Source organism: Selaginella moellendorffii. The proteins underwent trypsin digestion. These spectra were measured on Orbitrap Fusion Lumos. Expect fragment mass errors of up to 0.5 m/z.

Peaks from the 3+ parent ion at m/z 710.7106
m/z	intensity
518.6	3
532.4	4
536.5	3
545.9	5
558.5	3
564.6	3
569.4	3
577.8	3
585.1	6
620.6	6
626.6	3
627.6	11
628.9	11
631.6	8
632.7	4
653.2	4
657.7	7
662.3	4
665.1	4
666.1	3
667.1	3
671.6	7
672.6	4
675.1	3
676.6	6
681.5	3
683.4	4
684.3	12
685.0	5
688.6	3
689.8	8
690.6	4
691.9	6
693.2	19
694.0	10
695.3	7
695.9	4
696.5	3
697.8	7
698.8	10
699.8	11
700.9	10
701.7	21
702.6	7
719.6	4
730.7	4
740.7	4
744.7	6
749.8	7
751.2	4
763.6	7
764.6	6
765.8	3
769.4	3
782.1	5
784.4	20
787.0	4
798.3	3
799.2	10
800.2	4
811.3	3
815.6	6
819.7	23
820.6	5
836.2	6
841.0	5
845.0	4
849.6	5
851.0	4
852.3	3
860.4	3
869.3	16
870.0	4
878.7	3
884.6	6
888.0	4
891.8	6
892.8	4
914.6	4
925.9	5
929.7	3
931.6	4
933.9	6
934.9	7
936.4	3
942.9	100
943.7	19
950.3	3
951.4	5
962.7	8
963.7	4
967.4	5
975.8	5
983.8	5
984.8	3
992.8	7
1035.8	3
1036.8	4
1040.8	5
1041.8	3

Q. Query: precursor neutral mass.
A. 2129.110 Da, obtained as 3 × (m/z − 1.00728).

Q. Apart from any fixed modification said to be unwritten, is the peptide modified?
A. No modification to report.

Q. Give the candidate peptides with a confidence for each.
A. FVFVAEALYKAQSETGEIK (confidence 99%)

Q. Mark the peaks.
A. 763.6 y7, 962.7 y9, 627.6 y11(2+), 784.4 y14(2+), 819.7 y15(2+), 869.3 y16(2+), 942.9 y17(2+), 628.9 y17(3+), 684.3 y12(2+) or b12(2+), 963.7 y9 isotope

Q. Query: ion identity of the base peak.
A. The peak at m/z 942.9 is y17(2+): the last 17 residues (FVAEALYKAQSETGEIK), charge 2+.

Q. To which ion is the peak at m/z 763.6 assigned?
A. The ion at m/z 763.6 is y7, corresponding to the last 7 residues (SETGEIK), charge 1+.

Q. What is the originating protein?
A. Ribulose bisphosphate carboxylase large chain (rbcL, F4YZH5), residues 218 to 236 (other genes whose proteins hold it: 1).

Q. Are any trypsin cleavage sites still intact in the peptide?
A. Yes, 1; the enzyme did not cut after K10.